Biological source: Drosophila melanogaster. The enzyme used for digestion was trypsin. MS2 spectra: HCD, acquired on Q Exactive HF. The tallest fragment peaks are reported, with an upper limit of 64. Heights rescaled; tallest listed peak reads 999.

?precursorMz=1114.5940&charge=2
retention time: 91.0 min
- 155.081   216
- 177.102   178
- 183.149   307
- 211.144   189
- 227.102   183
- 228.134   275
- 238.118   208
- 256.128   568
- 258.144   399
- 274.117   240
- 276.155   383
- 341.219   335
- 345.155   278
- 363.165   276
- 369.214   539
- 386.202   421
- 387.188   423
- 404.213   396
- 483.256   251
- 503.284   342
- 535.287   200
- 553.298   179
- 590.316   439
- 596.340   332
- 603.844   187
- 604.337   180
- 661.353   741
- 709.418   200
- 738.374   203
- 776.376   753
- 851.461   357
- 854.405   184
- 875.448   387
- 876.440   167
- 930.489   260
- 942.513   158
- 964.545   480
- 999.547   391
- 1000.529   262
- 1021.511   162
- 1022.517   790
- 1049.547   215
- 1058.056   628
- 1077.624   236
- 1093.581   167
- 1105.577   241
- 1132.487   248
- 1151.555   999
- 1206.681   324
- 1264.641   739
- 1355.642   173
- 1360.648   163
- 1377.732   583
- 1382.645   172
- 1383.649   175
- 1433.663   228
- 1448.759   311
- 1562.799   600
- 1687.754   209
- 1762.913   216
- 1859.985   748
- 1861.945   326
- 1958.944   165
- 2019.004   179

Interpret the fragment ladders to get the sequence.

The precursor at m/z 1114.5940, charge 2+, has a neutral mass of 2227.173 Da.

y series from the C-terminal end, starting value H2O + H+ (19.018):
y2 276.155: +257.137 = a gap, perhaps E + K, or R + T
y3 404.213: +128.058 = Q
y4 503.284: +99.071 = V
y5 590.316: +87.032 = S
y6 661.353: +71.037 = A
y7 776.376: +115.023 = D
y8 875.448: +99.072 = V
y9 1022.517: +147.069 = F
y10 1151.555: +129.038 = E
y11 1264.641: +113.086 = L/I
y12 1377.732: +113.091 = L/I
y13 1448.759: +71.027 = A
y14 1562.799: +114.040 = N
y16 1762.913: +200.114 = a gap, perhaps L/I + S, or T + V
y17 1859.985: +97.072 = P
Subtract the last y ion from the whole peptide (MH+): 368.20 = a gap, not read here

Starting from a proton (1.007), the b series reads from the N-terminus:
b2 211.144: +210.137 = a gap, perhaps L/I + P
b4 369.214: +158.070 = a gap, perhaps A + S, or G + T
b6 553.298: +184.084 = a gap, perhaps P + S
b? 851.461: +298.163 = a gap, not read here
b? 964.545: +113.084 = L/I
b? 1077.624: +113.079 = L/I
b? 1206.681: +129.057 = E

From b 553.298, y 1762.913 and the neutral mass: 87.02 = S
From b 553.298, y 1562.799 and the neutral mass: 113.09 = L/I

Result: [210.137 Da][158.070 Da]PSLNALLEFVDASVQ[257.137 Da], incomplete where a mass is shown. Read L as L or I.

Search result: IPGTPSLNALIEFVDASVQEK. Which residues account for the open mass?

210.137: IP, 210.137 by calculation
158.070: GT, 158.069 by calculation
257.137: EK, 257.138 by calculation
Whole peptide: calculated 2227.174 Da, measured 2227.173.

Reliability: 99%
Marked peaks: y10 1151.555 | y9 1022.517 | y7 776.376 | y17 1859.985 | y6 661.353 | y11 1264.641 | y20++ 1058.056 | y14 1562.799 | y12 1377.732 | int PGT 256.128 | b4 369.214 | b10 964.545 | y5 590.316 | y3-NH3 387.188 | y3-H2O 386.202 | y2-H2O 258.144 | y3 404.213 | y8 875.448 | y2 276.155 | b9 851.461 | y4 503.284 | a4 341.219 | int PSLNAL 596.340 | b12 1206.681 | y13 1448.759 | a2 183.149 | int LN 228.134 | y19-H2O++ 1000.529 | y17++ 930.489 | int PSLNA 483.256 | precursor-H2O++ 1105.577 | b11 1077.624 | y16 1762.913 | int PG 155.081 | y20-NH3++ 1049.547 | int PGT-H2O 238.118 | b6-H2O 535.287 | b2 211.144 | b6 553.298